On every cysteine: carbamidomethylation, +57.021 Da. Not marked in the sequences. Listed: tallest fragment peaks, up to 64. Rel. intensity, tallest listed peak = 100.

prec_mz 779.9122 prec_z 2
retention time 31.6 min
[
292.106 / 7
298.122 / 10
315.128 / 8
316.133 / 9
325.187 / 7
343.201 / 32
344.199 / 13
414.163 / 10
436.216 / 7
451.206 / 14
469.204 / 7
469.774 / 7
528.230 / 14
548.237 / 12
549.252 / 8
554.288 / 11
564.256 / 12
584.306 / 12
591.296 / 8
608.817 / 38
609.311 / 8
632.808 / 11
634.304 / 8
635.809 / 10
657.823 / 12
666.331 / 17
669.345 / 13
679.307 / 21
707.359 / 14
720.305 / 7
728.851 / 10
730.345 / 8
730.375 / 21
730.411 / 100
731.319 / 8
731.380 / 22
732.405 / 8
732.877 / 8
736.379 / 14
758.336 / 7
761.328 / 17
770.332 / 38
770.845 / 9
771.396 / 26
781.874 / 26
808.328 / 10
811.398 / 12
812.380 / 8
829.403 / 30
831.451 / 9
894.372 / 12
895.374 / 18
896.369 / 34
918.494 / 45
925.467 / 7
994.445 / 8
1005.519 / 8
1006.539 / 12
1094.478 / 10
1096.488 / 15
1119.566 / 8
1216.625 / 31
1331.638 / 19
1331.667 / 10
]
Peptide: not identified

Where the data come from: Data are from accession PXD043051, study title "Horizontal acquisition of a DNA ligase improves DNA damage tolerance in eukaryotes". The sample under study is from Adineta vaga. Conditions of this sample: material: whole animal soluble protein extract. Digestion was done with trypsin. Instrument of acquisition: timsTOF Pro.